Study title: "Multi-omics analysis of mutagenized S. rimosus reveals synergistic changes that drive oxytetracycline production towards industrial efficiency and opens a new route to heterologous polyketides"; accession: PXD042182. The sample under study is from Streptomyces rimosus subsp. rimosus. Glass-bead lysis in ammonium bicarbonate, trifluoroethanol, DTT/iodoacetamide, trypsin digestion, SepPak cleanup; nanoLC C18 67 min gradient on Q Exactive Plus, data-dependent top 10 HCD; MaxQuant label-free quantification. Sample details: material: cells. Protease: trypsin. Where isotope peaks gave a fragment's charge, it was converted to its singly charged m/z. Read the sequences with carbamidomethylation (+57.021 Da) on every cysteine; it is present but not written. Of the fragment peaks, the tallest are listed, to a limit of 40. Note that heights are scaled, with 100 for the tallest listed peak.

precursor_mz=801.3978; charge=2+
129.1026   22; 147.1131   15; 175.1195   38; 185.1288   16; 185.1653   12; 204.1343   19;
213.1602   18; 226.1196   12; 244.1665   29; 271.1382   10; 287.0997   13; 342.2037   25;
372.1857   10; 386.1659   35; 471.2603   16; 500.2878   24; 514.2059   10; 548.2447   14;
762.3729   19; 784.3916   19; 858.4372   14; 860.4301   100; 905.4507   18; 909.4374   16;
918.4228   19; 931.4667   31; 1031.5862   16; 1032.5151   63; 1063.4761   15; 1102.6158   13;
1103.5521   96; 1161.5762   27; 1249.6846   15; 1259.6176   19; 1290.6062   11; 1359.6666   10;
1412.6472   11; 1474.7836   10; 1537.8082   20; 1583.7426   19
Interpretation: VGNDIATAPCANASLK
P(correct): 0.90
Molecular formula: C66H112N20O24S; Monoisotopic mass: 1600.7879 Da; Precursor mass error: -4.3 ppm; Share of listed intensity explained: 45%; Protein's organism: Streptomyces rimosus; Measured neutral mass: 1600.781 Da
Peaks accounted for:
* 129.1026 = a2
* 147.1131 = y1
* 185.1288 = internal IA
* 271.1382 = b3
* 287.0997 = internal GND
* 386.1659 = b4
* 514.2059 = internal PCANA
* 860.4301 = y8
* 931.4667 = y9
* 1032.5151 = y10
* 1103.5521 = y11